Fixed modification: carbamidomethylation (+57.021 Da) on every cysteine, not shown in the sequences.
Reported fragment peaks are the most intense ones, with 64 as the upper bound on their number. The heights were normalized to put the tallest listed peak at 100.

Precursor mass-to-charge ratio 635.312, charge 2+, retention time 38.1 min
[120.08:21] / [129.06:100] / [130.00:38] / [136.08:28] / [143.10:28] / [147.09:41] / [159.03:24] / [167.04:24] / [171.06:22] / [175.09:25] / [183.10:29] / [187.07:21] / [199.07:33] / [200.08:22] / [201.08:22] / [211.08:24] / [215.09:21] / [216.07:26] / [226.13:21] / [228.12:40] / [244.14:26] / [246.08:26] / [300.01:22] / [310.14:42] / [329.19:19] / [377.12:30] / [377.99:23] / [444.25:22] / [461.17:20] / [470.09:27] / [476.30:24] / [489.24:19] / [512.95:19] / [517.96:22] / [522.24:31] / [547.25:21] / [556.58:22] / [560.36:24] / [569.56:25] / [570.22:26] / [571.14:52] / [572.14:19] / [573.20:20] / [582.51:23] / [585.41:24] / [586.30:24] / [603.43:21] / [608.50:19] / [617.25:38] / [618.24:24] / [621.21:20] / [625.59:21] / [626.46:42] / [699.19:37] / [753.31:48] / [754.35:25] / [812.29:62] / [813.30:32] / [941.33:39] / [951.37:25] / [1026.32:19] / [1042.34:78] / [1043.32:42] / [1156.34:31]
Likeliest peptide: INTELQTCYK, 99%
Modifications: only the fixed ones
Formula: C54H88N14O19S
Calculated mass: 1268.6071 Da
Intensity explained: 40%
Backbone bonds with an ion: 9 of 9
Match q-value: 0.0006
Protein match: Uncharacterized protein (A0A913WWD4)
Location: 646-655
Species: Exaiptasia diaphana
Residues the ladder does not order: none
Interpreted peaks: 129.06 -> y1-H2O | 1042.34 -> y8 | 812.29 -> y6 | 571.14 -> y4 | 310.14 -> y2 | 1043.32 -> y8 isotope | 626.46 -> parent-H2O²⁺ | 147.09 -> y1 | 228.12 -> b2 | 941.33 -> y7 | 699.19 -> y5 | 813.30 -> y6 isotope | 1156.34 -> y9 | 136.08 -> immonium Y | 470.09 -> y3 | 211.08 -> b2-NH3 | 329.19 -> b3 | 572.14 -> y4 isotope

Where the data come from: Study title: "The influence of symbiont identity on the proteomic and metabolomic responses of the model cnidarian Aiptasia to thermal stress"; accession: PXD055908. Species sampled: Exaiptasia diaphana. The sample: material: host tissue fraction (symbionts removed). Protein digestion was performed with trypsin. Precursors were fragmented using HCD; instrument: Orbitrap Fusion Lumos. Fragment m/z values are accurate only to about 0.5.